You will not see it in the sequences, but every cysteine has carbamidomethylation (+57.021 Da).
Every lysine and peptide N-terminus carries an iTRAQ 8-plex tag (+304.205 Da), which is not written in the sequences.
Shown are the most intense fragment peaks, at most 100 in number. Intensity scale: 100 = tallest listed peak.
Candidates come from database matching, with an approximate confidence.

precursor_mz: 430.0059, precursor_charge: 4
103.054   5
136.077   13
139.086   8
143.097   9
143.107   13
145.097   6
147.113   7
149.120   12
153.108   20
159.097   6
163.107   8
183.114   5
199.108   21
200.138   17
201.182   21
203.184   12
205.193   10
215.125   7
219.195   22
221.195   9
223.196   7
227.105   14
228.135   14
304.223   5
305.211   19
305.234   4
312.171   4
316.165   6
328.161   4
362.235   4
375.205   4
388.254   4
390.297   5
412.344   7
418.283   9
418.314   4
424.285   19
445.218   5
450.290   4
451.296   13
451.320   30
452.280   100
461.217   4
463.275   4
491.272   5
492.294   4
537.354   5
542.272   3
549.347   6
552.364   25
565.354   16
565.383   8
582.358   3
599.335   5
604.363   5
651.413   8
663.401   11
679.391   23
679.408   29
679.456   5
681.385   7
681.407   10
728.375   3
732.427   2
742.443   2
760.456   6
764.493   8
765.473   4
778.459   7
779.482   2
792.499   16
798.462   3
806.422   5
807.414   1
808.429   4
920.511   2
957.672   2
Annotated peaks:
| m/z | ion |
|---|---|
| 452.280 | b1 |
| 451.320 | y1 |
| 679.408 | b3 |
| 552.364 | y2 |
| 424.285 | a1 |
| 305.211 | tag ion |
| 792.499 | b4 |
| 565.354 | b2 |
| 663.401 | y3-18 |
| 681.407 | y3 |
| 651.413 | a3 |
| 764.493 | a4 |
| 778.459 | y4 |
| 760.456 | y4-18 |
| 463.275 | y5^2 |
Putative peptide: FINLFPETK, secure
Mods: only the fixed ones | Molecular formula: C68[13C]14H129N17[15N]2O20 | Monoisotopic mass: 1716.0072 Da | Intensity explained: 40% | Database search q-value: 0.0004 | Protein: AP-2 complex subunit alpha (AP2A1, A0ABI7ZEH1) | Measured neutral mass: 1715.994 Da | Stretches of unproven order: none

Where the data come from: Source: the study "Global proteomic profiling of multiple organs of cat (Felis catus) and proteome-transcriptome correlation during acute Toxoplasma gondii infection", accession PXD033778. The sample was sourced from Felis catus. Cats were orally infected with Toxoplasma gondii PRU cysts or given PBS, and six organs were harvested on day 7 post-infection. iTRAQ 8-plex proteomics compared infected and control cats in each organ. Sample details: time: 7 days post-infection. The digestion used trypsin. Measured on TripleTOF 5600.